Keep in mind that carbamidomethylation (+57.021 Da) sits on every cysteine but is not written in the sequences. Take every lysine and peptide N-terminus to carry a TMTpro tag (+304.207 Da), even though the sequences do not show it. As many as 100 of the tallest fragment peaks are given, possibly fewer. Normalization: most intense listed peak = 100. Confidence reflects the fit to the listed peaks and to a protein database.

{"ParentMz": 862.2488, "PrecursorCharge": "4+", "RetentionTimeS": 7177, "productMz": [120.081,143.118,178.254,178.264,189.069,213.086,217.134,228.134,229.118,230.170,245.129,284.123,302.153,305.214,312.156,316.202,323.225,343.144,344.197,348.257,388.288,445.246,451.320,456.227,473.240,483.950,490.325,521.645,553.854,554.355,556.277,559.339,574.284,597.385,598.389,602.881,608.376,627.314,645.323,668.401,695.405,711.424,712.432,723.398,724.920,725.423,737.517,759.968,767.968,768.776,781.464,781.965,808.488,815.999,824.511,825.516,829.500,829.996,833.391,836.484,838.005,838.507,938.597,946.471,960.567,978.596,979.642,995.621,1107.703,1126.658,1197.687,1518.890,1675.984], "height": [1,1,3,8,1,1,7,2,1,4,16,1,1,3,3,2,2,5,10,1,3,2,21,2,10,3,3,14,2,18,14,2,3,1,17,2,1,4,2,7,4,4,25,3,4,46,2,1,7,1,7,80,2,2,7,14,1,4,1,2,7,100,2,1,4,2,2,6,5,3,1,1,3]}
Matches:
1. KLEQPMNLIPFVETAMGLLNFK | near certain, 99%
Molecular formula: C141[13C]21H264N30[15N]6O40S2
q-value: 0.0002
From protein: Citramalyl-CoA lyase, mitochondrial (Clybl, Q8R4N0)
Protein positions: 157-178
Organism: Mus musculus
Precursor neutral mass: 3444.966 Da
Assigned peaks:
imm(F) 120.081
int. MG 189.069
int. PF-CO 217.134
int. NL 228.134
int. VE 229.118
int. PF 245.129
int. MGL 302.153
cleaved tag 305.214
int. PMN 343.144
int. PFV 344.197
y1 451.320
int. PMNL 456.227
int. PFVE 473.240
b3^2+ 490.325
b4^2+ 554.355
int. PFVET 574.284
y2 598.389
b5^2+ 602.881
int. PFVETA 645.323
b6^2+ 668.401
y3-NH3 695.405
y3 712.432
b7^2+ 725.423
b1 737.517
b8^2+ 781.965
y4-NH3 808.488
y4 825.516
b9-H2O^2+ 829.500
b9-NH3^2+ 829.996
b9^2+ 838.507
y5 938.597
b11^2+ 960.567
y6-NH3 978.596
b3 979.642
y6 995.621
b4 1107.703
y7 1126.658

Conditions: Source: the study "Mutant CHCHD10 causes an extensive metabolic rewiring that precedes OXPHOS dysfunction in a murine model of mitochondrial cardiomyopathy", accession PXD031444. The analysed material came from Mus musculus. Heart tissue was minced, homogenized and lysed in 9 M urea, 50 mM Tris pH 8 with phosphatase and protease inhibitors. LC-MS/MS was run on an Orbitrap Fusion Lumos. Experimental condition: material: heart. The peptides result from digestion with trypsin. For these measurements the instrument was Orbitrap Fusion Lumos and fragmentation was done by HCD.